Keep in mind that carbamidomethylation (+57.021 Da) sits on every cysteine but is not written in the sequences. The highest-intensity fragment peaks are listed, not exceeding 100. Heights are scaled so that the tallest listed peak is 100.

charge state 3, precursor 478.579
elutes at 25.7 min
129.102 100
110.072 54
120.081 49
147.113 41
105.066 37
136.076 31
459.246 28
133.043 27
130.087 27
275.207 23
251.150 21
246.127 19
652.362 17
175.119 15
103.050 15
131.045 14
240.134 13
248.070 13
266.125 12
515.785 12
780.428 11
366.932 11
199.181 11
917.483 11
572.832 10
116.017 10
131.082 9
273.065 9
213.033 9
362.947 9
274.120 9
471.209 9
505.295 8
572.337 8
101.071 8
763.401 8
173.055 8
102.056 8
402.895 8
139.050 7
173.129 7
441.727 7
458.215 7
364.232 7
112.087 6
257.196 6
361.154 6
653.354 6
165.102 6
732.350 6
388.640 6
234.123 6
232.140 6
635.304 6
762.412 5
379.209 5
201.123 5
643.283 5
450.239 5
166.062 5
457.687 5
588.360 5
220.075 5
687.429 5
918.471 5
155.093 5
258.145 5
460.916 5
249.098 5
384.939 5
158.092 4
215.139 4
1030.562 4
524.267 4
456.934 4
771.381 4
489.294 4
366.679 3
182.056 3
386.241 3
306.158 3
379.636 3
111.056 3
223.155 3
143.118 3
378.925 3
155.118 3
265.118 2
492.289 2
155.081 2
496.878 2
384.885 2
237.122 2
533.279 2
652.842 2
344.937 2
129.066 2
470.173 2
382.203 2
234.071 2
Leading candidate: (carb)-SCLLHQFTEKK (confidence 0.99)
Modified residues: carbamylation on the N-terminus
Molecular formula: C62H100N18O19S
Calculated mass: 1432.7133 Da
Cleavages seen: 9 of 10
Protein: Ras-related protein Rab-14 (RAB14, P61106)
Precursor neutral mass: 1432.715 Da
Order taken from the database: T8-E9
Peak labels: 129.102 = y1-H2O | 110.072 = imm. H | 120.081 = imm. F | 147.113 = y1 | 459.246 = y7 2+ | 133.043 = imm. C(cam) | 130.087 = y1-NH3 | 275.207 = y2 | 652.362 = y5 | 103.050 = a1 | 131.045 = b1 | 515.785 = y8 2+ | 780.428 = y6 | 917.483 = y7 | 273.065 = b2-H2O | 505.295 = y4 | 572.337 = y9 2+ | 101.071 = imm. Q | 763.401 = y6-NH3 | 102.056 = imm. E | 364.232 = int. LLH | 257.196 = y2-H2O | 635.304 = b10-H2O 2+ | 762.412 = y6-H2O | 379.209 = int. LHQ | 450.239 = y7-H2O 2+ | 1030.562 = y8 | 524.267 = int. CLLH | 386.241 = y3-H2O | 492.289 = int. LLHQ | 382.203 = y6-NH3 2+

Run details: The specimen is from Homo sapiens. Experimental condition: material: lung tissue; clinical group: lung squamous cell carcinoma tumor; method: label-free LC-MS/MS, Q Exactive, basic reversed-phase fractionation; fraction: bRPLC fraction 12. Digestion of the proteins employed trypsin. Dissociation method: HCD.